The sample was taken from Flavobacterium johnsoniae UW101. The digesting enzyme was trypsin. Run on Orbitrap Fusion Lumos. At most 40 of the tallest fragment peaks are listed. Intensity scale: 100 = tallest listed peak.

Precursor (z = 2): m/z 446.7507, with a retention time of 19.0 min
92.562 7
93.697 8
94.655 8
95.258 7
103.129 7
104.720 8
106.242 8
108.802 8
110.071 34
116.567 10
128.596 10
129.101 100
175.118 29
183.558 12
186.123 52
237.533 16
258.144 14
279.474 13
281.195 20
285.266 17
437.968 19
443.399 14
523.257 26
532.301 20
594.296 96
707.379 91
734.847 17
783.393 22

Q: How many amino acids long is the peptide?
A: Its length is 8 residues.

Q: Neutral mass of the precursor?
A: M = (m/z − 1.00728) × 2 = 891.487 Da.

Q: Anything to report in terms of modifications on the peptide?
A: Modifications to report: none.

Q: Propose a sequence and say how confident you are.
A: GKLAQYGR
Probability correct: 0.95

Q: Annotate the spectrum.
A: 175.118 [y1], 523.257 [y4], 594.296 [y5], 707.379 [y6], 186.123 [b2], 281.195 [b3-H2O]